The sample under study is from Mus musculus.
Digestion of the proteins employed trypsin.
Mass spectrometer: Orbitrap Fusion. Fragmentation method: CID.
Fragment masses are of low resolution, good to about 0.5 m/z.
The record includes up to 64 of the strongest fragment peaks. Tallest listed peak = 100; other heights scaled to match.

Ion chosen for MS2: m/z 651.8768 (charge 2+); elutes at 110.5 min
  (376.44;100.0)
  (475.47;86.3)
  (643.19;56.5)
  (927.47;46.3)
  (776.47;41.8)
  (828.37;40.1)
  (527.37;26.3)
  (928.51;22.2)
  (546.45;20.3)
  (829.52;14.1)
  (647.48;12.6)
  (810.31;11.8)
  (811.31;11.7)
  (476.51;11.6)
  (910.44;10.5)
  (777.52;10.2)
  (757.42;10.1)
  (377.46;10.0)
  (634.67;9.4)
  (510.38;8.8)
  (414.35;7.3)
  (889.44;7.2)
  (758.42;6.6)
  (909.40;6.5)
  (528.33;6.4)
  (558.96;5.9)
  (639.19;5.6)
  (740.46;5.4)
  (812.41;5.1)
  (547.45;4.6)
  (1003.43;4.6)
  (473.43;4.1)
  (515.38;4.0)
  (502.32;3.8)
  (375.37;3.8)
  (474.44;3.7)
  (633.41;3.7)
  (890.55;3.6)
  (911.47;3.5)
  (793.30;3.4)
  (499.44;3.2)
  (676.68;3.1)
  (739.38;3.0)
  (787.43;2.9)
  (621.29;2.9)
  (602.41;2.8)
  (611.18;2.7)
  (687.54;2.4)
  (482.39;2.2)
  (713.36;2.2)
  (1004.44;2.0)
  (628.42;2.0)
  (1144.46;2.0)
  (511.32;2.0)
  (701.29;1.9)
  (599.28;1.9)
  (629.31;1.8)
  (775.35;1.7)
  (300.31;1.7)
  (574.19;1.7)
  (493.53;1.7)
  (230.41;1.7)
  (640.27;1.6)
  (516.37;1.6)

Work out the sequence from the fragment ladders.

The uncharged mass of the precursor at m/z 651.8768 (2+) is 1301.739 Da.

Reading from the C-terminal end, the y series starts at water plus a proton (19.018):
y1 376.44: +357.42 = K(+229.16)
y2 475.47: +99.03 = V
y3 546.45: +70.98 = A
y4 647.48: +101.03 = T
y5 776.47: +128.99 = E
From the end of the y ladder to the whole peptide (MH+): 526.28 = a gap, not read here

b ladder (N-terminus first), start = proton (1.007):
b? 414.35: +413.34 = a gap, not read here
b? 527.37: +113.02 = L/I
b? 757.42: +230.05 = perhaps D + D, or E + T, or M + V (order unknown)
b? 828.37: +70.95 = A
b? 927.47: +99.10 = V
End of the b ladder to MH+ - H2O: 357.27 = K(+229.16)

So far the sequence reads <gap 413.34>LETAVK(+229.16), with masses in place of the unread parts. I and L are not distinguished.

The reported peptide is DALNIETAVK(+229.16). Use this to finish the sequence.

413.34 Da is DALN, whose residues add up to 413.191.
The peptide's calculated mass is 1301.739 Da.

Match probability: 99%
Fragment matches: 376.44 = y1+, 475.47 = y2+, 546.45 = y3+, 647.48 = y4+, 776.47 = y5+, 502.32 = y7++, 558.96 = y8++, 414.35 = b4+, 527.37 = b5+, 757.42 = b7+, 828.37 = b8+, 927.47 = b9+, 510.38 = b5-NH3+, 739.38 = b7-H2O+, 740.46 = b7-NH3+, 810.31 = b8-H2O+, 909.40 = b9-H2O+, 910.44 = b9-NH3+, 628.42 = a6+, 643.19 = prec-H2O++, 377.46 = y1+ iso1, 476.51 = y2+ iso1, 511.32 = b5-NH3+ iso1, 547.45 = y3+ iso1, 777.52 = y5+ iso1, 829.52 = b8+ iso1, 911.47 = b9-NH3+ iso1, 928.51 = b9+ iso1